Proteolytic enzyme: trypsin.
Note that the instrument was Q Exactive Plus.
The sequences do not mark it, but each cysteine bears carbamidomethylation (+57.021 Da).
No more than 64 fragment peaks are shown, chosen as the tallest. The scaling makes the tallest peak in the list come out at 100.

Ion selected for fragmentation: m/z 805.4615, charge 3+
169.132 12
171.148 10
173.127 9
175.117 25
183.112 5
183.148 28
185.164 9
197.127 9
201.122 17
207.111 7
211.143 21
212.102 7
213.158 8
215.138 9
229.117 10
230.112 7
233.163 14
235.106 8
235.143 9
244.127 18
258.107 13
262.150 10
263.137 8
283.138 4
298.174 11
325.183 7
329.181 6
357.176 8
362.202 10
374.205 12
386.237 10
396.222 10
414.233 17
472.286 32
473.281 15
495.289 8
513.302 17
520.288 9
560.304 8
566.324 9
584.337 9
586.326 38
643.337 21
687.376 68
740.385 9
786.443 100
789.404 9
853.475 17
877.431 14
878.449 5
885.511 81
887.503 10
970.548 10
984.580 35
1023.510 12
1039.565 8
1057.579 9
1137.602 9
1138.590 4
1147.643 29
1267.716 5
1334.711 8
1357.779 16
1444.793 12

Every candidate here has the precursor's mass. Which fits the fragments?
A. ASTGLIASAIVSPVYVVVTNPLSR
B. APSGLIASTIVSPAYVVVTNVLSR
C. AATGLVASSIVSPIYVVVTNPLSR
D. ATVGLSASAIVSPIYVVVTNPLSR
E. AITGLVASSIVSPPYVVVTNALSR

C, namely AATGLVASSIVSPIYVVVTNPLSR. Totals of matched b and y ions: 10 for A, 2 for B, 18 for C, 15 for D and 2 for E.

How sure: 99%
Annotated peaks: 173.127 internal SI-28; 175.117 y1; 183.112 internal SI-18; 183.148 internal PI-28; 185.164 internal LV-28; 201.122 internal SI; 211.143 internal PI; 212.102 internal NP; 213.158 internal LV; 230.112 internal ATG; 235.143 internal YV-28; 244.127 b3; 262.150 y2; 263.137 internal YV; 283.138 b4-18; 298.174 internal SPI; 325.183 internal NPL; 374.205 internal PIY; 386.237 a5; 396.222 b5-18; 414.233 b5; 472.286 y4; 495.289 b6-18; 513.302 b6; 566.324 b7-18; 584.337 b7; 586.326 y5; 687.376 y6; 740.385 b9-18; 786.443 y7; 853.475 b10-18; 885.511 y8; 970.548 b11; 984.580 y9; 1039.565 b12-18; 1057.579 b12; 1147.643 y10; 1267.716 b14; 1357.779 y12; 1444.793 y13